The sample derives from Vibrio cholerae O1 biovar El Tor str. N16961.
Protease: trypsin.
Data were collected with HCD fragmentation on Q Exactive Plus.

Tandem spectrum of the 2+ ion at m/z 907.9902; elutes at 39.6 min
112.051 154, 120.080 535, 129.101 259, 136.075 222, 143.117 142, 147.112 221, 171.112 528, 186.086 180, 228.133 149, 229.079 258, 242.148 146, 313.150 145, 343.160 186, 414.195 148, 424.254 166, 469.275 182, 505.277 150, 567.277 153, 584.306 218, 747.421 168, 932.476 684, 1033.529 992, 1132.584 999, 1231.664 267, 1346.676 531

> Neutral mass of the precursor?
Computed: 1813.966 Da. Method: (m/z − 1.00728) × 2.

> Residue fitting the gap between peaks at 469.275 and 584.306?
The spacing of 115.031 matches aspartate (D), whose residue mass is 115.027.

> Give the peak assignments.
147.112 = y1, 505.277 = y5, 932.476 = y9, 1033.529 = y10, 1132.584 = y11, 1231.664 = y12, 1346.676 = y13, 171.112 = b2, 242.148 = b3, 469.275 = b5, 584.306 = b6, 129.101 = y1-H2O, 567.277 = b6-NH3, 143.117 = a2, 186.086 = internal AN, 228.133 = internal NL, 343.160 = internal NLD, 414.195 = internal ANLD

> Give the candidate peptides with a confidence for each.
AVANLDVVTADLQGAVMK
Est. probability: 99%